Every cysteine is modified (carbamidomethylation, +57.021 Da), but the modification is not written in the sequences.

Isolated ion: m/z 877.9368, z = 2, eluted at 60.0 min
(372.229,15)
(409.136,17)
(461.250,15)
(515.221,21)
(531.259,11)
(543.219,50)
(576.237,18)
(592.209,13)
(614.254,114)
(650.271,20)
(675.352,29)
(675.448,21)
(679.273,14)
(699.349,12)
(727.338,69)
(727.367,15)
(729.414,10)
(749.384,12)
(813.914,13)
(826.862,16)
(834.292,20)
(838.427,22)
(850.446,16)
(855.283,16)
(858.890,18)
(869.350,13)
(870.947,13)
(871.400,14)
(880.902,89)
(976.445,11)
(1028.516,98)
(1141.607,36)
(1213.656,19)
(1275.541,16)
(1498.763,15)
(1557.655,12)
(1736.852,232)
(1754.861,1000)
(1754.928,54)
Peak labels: y9 (1028.516) | y10 +L (1141.607) | y12++ +HA (675.352) | b4 (543.219) | b5 +A (614.254) | b6 +L (727.338) | a4 (515.221) | parent (1754.861)
Top candidate: EEFHALPVVDNDELK
Estimated confidence: fairly confident
Competing matches: n/a
Mods: none
Formula: C78H119N19O27
Intensity explained: 64%
Backbone bonds with an ion: 4 of 14
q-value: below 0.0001
Species: Flavobacterium johnsoniae
Measured neutral mass: 1753.859 Da
Order not shown by the fragments: E1-F3, P7-K15

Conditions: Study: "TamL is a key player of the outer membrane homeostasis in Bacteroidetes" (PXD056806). Sampled organism(s): Flavobacterium johnsoniae. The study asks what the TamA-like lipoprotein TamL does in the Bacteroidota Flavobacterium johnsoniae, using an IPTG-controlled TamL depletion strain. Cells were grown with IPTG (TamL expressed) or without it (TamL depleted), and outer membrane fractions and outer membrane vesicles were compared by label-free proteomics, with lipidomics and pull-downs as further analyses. Conditions of this sample: medium: CYE medium. Protease for the digest: trypsin. Analysis was carried out on timsTOF Pro.